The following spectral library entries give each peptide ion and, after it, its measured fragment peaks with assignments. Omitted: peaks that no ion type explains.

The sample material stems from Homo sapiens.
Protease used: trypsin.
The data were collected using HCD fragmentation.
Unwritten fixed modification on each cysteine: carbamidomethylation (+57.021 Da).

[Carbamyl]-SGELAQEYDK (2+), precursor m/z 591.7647
ion 129.102: 23 = y1-18
ion 130.086: 22 = y1-17
ion 131.045: 12 = b1
ion 136.075: 30 = immonium Y
ion 147.112: 29 = y1
ion 157.134: 14 = internal-LA-28
ion 170.056: 28 = b2-18
ion 185.128: 14 = internal-LA
ion 187.071: 35 = internal-GE
ion 200.103: 12 = internal-AQ
ion 215.139: 9 = internal-EL-28
ion 243.133: 12 = internal-EL
ion 258.108: 9 = internal-QE
ion 262.138: 23 = y2
ion 289.114: 9 = a3
ion 300.155: 10 = internal-GEL
ion 317.109: 54 = b3
ion 329.143: 12 = internal-AQE
ion 425.203: 34 = y3
ion 430.189: 11 = b4
ion 536.233: 10 = y4-18
ion 554.246: 26 = y4
ion 664.294: 11 = y5-18
ion 665.275: 29 = y5-17
ion 682.303: 32 = y5
ion 753.340: 100 = y6
ion 866.425: 63 = y7
ion 1052.488: 21 = y9
Probability correct: 99%

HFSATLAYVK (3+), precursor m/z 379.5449
ion 110.072: 50 = immonium H
ion 120.082: 100 = immonium F
ion 129.103: 37 = y1-18
ion 130.087: 24 = y1-17
ion 136.076: 59 = immonium Y
ion 147.113: 51 = y1
ion 185.129: 5 = internal-LA
ion 207.113: 20 = internal-FS-28
ion 235.108: 30 = internal-FS
ion 246.183: 45 = y2
ion 257.141: 28 = a2
ion 285.136: 61 = b2
ion 348.194: 7 = internal-LAY
ion 354.158: 7 = b3-18
ion 372.167: 13 = b3
ion 409.246: 28 = y3
ion 443.205: 34 = b4
ion 480.283: 69 = y4
ion 526.244: 41 = b5-18
ion 544.251: 25 = b5
ion 593.367: 22 = y5
Probability correct: 99%